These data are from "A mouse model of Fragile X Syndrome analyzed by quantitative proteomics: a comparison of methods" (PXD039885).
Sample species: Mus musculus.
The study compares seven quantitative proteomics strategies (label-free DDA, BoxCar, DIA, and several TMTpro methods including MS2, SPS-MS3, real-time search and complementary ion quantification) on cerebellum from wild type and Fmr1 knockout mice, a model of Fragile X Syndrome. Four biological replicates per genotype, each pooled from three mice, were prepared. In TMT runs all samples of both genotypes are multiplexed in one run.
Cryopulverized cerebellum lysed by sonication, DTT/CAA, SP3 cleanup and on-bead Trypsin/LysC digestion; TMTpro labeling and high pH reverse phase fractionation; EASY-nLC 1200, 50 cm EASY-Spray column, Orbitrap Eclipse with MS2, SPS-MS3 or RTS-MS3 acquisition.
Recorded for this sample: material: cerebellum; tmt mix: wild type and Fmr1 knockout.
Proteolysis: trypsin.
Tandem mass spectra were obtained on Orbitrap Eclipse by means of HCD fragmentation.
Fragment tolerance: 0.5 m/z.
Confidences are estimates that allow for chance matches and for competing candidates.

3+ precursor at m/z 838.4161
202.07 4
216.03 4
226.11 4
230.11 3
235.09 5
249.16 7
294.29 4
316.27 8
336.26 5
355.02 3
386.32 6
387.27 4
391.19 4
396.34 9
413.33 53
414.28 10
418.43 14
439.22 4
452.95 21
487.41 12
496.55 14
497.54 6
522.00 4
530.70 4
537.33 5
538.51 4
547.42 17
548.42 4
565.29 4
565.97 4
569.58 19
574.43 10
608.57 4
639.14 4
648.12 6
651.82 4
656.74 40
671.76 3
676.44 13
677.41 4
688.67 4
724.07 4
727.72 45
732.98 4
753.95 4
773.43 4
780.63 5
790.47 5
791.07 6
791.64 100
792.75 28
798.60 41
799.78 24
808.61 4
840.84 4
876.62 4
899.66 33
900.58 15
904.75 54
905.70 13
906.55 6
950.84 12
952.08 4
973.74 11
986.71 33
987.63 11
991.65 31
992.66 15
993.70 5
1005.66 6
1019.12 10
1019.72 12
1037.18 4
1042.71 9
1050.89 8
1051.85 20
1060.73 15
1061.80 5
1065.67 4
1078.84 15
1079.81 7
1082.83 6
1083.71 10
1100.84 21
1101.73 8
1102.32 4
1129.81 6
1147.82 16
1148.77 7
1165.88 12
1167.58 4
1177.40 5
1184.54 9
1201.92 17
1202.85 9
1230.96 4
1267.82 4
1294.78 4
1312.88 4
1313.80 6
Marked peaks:
y3 +PVT 316.27
y4 +P 413.33
y5 +R 569.58
y6 +S 656.74
y7 +A 727.72
y8 +A 798.60
y9 +T 899.66
y10 +S 986.71
y11 +N 1100.84
y12 +T 1201.92
b1 +(+304.21)-L 418.43
b2 +E 547.42
b3 +E 676.44
b4 +D 791.64
b5 +I 904.75
b5^2 452.95
b6 +S 991.65
b6^2 496.55
b7 +S 1078.84
b8 +S 1165.88
b9 +M(+15.99) 1312.88
y8-H2O 780.63
y11-NH3 1083.71
b7-H2O 1060.73
b8-H2O 1147.82
b9-H2O 1294.78
y4 isotope 414.28
b2 isotope 548.42
b3 isotope 677.41
b4 isotope 792.75
y8 isotope 799.78
y9 isotope 900.58
b5 isotope 905.70
y10 isotope 987.63
b6 isotope 992.66
b7-H2O isotope 1061.80
b7 isotope 1079.81
y11 isotope 1101.73
b8-H2O isotope 1148.77
y12 isotope 1202.85
Possible peptides:
#1 (+304.21)-LEEDISSSM(+15.99)TNSTAASRPPVT (near certain)
PTMs: a TMTpro tag on the N-terminus and oxidation on M9 | Chemical formula: C97[13C]7H174N26[15N]2O41S | Mass error: -0.9 ppm | Intensity explained: 70% | Protein match: Poly(rC)-binding protein 2 (Pcbp2, Q61990) | Protein's organism: Mus musculus | Termini: one end was not made by the enzyme | Stretches of unproven order: P19-T21